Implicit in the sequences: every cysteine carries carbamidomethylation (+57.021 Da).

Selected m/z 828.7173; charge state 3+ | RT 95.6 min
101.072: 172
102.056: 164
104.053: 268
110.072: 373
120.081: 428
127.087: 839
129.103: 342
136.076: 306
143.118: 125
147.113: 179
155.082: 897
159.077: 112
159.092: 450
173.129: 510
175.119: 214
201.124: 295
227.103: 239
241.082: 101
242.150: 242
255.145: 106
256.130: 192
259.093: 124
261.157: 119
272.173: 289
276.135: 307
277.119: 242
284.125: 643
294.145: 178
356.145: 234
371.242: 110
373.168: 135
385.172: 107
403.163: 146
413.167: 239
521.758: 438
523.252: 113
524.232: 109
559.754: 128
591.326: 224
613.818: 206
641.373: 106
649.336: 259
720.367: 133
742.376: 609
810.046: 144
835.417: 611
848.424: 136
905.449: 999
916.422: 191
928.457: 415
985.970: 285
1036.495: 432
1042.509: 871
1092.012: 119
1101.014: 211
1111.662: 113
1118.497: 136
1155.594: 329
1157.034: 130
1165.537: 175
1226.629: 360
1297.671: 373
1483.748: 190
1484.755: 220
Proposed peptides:
- GPEETDWWWAALHGQEGYVPR - 99%
Modifications: none; Molecular formula: C115H154N30O33; Matched intensity: 76%; Source protein: RelA-associated inhibitor (PPP1R13L, Q8WUF5); Location: 792-812; Observed mass: 2483.130 Da
Peaks accounted for:
imm Q	101.07
imm E	102.06
imm H	110.07
a2	127.09
imm Y	136.08
b2	155.08
imm W	159.09
y1	175.12
int PE	227.10
int EE-H2O	241.08
y2-NH3	255.15
a3	256.13
int EE	259.09
y2	272.17
b3	284.13
int PEE	356.15
y3	371.24
int WW	373.17
a4	385.17
int TDW	403.16
b4	413.17
y9^2+	521.76
y5	591.33
y11^2+	613.82
y12^2+	649.34
y6	720.37
y13^2+	742.38
y14^2+	835.42
y7	848.42
y8	905.45
y15^2+	928.46
y16^2+	985.97
y17^2+	1036.50
y9	1042.51
y18-H2O^2+	1092.01
y18^2+	1101.01
y10	1155.59
y19-NH3^2+	1157.03
y19^2+	1165.54
y11	1226.63
y12	1297.67
y13	1483.75
y13 isotope	1484.76

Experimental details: Sample: Homo sapiens. Fragmentation by HCD.